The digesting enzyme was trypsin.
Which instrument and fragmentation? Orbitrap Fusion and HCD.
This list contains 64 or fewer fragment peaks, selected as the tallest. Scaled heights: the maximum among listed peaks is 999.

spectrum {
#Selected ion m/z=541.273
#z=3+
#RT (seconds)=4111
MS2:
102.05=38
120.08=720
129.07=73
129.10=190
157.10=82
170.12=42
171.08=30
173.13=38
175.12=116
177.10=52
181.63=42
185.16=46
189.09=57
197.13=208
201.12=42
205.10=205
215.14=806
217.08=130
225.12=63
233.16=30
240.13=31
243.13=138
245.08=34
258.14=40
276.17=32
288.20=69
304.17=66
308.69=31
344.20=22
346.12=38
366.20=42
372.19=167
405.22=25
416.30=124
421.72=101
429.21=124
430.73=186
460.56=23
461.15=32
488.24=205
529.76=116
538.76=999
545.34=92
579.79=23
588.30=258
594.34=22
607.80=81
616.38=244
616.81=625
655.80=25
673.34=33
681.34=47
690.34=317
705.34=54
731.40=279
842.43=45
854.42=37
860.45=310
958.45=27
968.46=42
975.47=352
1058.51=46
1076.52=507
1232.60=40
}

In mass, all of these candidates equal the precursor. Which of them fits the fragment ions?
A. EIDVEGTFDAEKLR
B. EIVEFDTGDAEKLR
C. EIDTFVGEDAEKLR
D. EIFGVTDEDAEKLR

Answer: D

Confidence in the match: secure, 99%
Ion assignments: y9++ at 538.76; a2 at 215.14; immonium F at 120.08; y11++ at 616.81; y9 at 1076.52; y8 at 975.47; y12++ at 690.34; y7 at 860.45; y6 at 731.40; y10++ at 588.30; y5 at 616.38; y8++ at 488.24; int FG at 205.10; int GV-CO at 129.10; y7++ at 430.73; b3-H2O at 372.19; b2 at 243.13; int TD at 217.08; y3 at 416.30; b4-H2O at 429.21; y9-H2O++ at 529.76; y1 at 175.12; y7-H2O++ at 421.72; y4 at 545.34; int GV at 157.10; y11-H2O++ at 607.80; y2 at 288.20; int FGV at 304.17; b2-H2O at 225.12; int TD-CO at 189.09; int FG-CO at 177.10; y12-H2O++ at 681.34; y9-H2O at 1058.51; y7-H2O at 842.43; int VT at 201.12; y6++ at 366.20; int EK at 258.14; y11 at 1232.60; int TDE at 346.12; a1 at 102.05; int VT-CO at 173.13; int DE at 245.08; int TDED at 461.15; int EK-H2O at 240.13; y5++ at 308.69; y8-NH3 at 958.45; y12+++ at 460.56